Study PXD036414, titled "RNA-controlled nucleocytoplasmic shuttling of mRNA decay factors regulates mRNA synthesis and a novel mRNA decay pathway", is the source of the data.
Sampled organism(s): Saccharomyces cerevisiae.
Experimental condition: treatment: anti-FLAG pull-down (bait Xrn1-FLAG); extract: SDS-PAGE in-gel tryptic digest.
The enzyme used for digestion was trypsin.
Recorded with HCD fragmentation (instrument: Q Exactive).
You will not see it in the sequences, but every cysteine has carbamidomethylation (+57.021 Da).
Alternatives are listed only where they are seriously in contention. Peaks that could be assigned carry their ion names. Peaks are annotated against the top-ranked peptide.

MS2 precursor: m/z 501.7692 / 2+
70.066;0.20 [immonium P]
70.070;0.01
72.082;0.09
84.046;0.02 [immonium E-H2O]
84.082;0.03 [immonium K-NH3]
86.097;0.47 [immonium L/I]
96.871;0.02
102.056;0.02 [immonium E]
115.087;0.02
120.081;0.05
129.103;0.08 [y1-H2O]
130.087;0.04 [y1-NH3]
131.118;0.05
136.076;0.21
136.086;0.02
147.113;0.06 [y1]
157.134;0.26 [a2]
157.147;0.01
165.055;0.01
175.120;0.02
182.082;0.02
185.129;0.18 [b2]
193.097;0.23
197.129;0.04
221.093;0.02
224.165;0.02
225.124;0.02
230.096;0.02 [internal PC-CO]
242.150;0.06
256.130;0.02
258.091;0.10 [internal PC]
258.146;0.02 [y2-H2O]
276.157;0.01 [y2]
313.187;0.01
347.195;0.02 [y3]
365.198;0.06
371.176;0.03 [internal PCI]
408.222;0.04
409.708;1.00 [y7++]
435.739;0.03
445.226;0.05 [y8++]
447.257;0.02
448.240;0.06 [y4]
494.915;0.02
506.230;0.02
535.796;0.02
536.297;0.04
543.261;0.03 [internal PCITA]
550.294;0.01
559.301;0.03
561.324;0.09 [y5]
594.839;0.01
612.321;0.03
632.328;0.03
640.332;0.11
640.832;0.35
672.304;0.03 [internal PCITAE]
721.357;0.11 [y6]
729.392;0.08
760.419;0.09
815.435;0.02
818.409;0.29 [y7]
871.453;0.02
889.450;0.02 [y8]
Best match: IAPCITAEK
Match probability: 99%
Mods: only the fixed ones | Calculated monoisotopic mass: 1001.5216 Da | Backbone bonds with an ion: 8 of 8 | Residues whose order the peaks leave open: none